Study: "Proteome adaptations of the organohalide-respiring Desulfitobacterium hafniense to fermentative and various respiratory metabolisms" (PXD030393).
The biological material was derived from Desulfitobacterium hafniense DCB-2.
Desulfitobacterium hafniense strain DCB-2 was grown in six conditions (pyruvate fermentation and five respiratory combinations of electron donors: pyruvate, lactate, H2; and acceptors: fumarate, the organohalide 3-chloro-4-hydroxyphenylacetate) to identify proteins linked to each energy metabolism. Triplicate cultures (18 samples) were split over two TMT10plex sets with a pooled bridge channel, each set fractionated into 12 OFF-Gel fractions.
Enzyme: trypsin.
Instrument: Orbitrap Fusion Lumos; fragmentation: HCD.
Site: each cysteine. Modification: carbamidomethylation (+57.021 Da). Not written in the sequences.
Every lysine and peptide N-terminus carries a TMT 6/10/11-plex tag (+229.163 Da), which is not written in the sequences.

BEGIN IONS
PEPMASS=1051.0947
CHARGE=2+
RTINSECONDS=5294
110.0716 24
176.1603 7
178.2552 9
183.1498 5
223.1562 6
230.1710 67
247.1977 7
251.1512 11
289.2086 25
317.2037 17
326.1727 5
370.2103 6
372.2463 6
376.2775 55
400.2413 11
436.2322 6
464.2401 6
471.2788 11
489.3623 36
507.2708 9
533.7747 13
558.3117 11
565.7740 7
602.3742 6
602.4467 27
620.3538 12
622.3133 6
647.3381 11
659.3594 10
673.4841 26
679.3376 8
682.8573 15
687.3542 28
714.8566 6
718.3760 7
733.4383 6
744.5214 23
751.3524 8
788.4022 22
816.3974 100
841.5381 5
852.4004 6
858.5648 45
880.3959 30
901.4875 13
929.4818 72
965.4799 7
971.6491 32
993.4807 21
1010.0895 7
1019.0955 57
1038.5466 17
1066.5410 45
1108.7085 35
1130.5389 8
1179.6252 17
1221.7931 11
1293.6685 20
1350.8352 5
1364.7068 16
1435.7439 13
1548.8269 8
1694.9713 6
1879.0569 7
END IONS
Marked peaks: 110.07 immonium H, 223.16 IH-28 internal, 230.17 intact tag, 251.15 IH internal, 289.21 a1, 317.20 b1, 370.21 LNAA internal, 376.28 y1, 400.24 b2-64, 436.23 HLNA internal, 464.24 b2, 471.28 b3-64, 489.36 y2, 558.31 b4-64, 565.77 b8^2, 602.45 y3, 622.31 b4, 673.48 y4, 679.34 b10^2, 687.35 b5-64, 714.86 b11^2, 744.52 y5, 751.35 b5, 816.40 b6-64, 841.54 y6-17, 852.40 a6, 858.56 y6, 880.40 b6, 929.48 b7-64, 965.48 a7, 971.65 y7, 993.48 b7, 1019.10 p-64^2, 1066.54 b8-64, 1108.71 y8, 1130.54 b8, 1179.63 b9-64, 1221.79 y9, 1293.67 b10-64, 1350.84 y10, 1364.71 b11-64, 1435.74 b12-64, 1548.83 b13-64
Peptide: SM[Oxidation]ASEEIHLNAALLK
Confidence: confident
Modifications: oxidation on M2; Formula: C86[13C]8H159N21[15N]2O28S; Intensity explained: 83%; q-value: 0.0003; Residues the ladder does not order: A3-S4